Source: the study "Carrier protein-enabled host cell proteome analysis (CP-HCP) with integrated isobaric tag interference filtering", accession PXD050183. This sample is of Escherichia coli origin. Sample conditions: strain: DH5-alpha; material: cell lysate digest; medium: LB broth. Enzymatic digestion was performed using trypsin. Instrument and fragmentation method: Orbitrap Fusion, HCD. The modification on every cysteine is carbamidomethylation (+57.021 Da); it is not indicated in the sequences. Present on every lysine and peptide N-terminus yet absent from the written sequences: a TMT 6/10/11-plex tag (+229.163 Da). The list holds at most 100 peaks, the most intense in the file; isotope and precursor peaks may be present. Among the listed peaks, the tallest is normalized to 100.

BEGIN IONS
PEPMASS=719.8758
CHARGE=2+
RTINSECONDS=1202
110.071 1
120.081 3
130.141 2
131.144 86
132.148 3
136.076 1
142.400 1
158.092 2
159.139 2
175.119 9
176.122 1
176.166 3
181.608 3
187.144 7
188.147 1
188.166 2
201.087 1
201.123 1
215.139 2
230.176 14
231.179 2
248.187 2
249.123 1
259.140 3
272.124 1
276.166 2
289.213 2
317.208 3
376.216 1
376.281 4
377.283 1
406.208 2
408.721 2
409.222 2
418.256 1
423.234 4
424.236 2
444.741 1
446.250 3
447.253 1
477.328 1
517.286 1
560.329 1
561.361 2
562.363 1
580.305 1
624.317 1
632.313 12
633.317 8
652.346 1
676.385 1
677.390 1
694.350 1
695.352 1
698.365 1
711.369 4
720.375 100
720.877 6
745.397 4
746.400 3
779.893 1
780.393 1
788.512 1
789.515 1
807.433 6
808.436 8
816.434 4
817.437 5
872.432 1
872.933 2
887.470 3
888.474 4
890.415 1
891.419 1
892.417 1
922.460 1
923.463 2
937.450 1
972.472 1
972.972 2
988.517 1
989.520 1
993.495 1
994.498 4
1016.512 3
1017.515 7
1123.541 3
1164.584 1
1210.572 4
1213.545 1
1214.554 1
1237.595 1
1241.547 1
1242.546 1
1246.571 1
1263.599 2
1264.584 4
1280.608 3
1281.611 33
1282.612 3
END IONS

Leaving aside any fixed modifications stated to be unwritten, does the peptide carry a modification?
Nope.

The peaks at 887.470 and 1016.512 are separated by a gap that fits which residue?
The residue mass of glutamate (E) is 129.043, which matches the gap of 129.042.

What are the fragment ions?
175.119 y1 +R, 276.166 y2 +T, 423.234 y3 +F, 694.350 y6 +AAE, 807.433 y7 +I, 922.460 y8 +D, 993.495 y9 +A, 317.208 b1 +S, 446.250 b2 +E, 517.286 b3 +A, 632.313 b4 +D, 745.397 b5 +I, 816.434 b6 +A, 887.470 b7 +A, 1016.512 b8 +E, 158.092 y1-NH3, 259.140 y2-NH3, 406.208 y3-NH3, 289.213 a1, 418.256 a2, 988.517 a8, 711.369 p-NH3++, 272.124 internal AAE, 120.081 immonium F, 130.141 reporter, 131.144 reporter, 132.148 reporter isotope, 176.122 y1 isotope, 424.236 y3 isotope, 447.253 b2 isotope, 633.317 b4 isotope, 746.400 b5 isotope, 989.520 a8 isotope

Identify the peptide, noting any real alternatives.
SEADIAAEFTR [very strong]

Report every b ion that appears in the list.
b1, b2, b3, b4, b5, b6, b7 and b8.

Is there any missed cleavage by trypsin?
It has none.

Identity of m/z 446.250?
mz=446.250; ion=b2; description=the first 2 residues (SE), charge 1+